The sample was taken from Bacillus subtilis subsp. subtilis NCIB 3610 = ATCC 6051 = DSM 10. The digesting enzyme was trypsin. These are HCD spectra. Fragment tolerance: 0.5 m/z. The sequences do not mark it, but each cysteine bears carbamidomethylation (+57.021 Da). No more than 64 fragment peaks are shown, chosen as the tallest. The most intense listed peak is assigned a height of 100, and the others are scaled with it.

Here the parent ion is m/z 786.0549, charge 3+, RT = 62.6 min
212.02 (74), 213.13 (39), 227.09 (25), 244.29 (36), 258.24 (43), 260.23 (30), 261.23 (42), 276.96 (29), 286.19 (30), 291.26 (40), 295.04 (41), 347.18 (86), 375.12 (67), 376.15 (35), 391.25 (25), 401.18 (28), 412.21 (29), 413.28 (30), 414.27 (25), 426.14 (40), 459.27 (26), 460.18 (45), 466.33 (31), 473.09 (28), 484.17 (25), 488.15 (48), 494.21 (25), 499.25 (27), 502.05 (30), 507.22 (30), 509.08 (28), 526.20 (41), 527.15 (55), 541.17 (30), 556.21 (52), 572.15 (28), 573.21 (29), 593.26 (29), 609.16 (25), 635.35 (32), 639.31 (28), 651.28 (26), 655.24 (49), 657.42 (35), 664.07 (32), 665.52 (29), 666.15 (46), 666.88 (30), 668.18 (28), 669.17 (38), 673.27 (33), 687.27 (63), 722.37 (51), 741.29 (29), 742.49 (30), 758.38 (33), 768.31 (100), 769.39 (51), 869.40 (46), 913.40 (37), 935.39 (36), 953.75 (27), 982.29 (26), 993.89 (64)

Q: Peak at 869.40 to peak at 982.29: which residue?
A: The gap amounts to 112.89; the matching residue is leucine or isoleucine (L/I) at residue mass 113.08.

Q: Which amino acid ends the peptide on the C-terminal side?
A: Lysine, symbol K.

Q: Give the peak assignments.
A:
291.26 y3 +SGK
593.26 y6 +SSQ
869.40 y8 +FE
982.29 y9 +L
412.21 y11^3+ +NH
666.15 y12^2+ +P
935.39 y16^2+
212.02 b3 +PGG
375.12 b4 +Y
488.15 b5 +L
635.35 b6 +F
913.40 b8 +FM
401.18 y4-H2O
722.37 y7 or y13^2+

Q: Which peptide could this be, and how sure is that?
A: PGGYLFFMIPNHLFESSQSGK [99%]

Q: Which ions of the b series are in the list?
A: b3, b4, b5, b6 and b8.

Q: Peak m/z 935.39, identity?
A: What appears at m/z 935.39 is y16^2+, namely the last 16 residues (FFMIPNHLFESSQSGK), charge 2+.

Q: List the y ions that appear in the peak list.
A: y3, y6, y8, y9, y11, y12 and y16.